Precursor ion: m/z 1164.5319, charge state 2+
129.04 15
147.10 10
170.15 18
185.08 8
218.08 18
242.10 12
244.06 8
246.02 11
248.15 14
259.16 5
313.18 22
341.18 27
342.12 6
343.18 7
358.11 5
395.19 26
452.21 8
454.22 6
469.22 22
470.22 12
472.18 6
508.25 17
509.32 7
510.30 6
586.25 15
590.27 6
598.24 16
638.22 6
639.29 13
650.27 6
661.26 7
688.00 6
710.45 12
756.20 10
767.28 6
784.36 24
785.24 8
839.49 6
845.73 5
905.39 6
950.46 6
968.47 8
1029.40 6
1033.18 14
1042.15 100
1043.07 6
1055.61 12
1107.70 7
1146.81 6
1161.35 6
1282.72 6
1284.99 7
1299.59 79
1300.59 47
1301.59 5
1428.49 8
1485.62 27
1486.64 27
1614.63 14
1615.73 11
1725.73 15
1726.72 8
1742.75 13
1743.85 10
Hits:
1. NMPSGVQEGEPFSEEAMLFTK (0.99)
Chemical formula: C101H154N24O35S2; Calculated monoisotopic mass: 2327.0450 Da; Error: +1.8 ppm; Explained intensity: 68%; Bond coverage: 17 of 20; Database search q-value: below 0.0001; Measured neutral mass: 2327.049 Da
Peak labels:
129.04 y1-H2O
147.10 y1
218.08 a2
246.02 b2
248.15 y2
343.18 b3
395.19 y3
469.22 b5-H2O
508.25 y4
509.32 y4 13C
586.25 b6
639.29 y5
650.27 y11++
710.45 y6
839.49 y7
950.46 y8-H2O
968.47 y8
1029.40 b10
1033.18 y19-H2O++
1042.15 y19++
1055.61 y9
1107.70 y20++
1299.59 y11
1300.59 y11 13C
1428.49 y12
1485.62 y13
1486.64 y13 13C
1614.63 y14
1615.73 y14 13C
1725.73 y15-NH3
1726.72 y15-NH3 13C
1742.75 y15
1743.85 y15 13C

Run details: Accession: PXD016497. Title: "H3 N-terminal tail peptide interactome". In terms of species, the sample is from Xenopus laevis. The sample: material: egg extract; extract: biotinylated H3.3 N-terminal tail peptide pull-down, streptavidin beads. The digestion used trypsin. Peptides were fragmented with HCD and the spectra were recorded on Orbitrap Fusion. Fragment masses are of low resolution, good to about 0.5 m/z.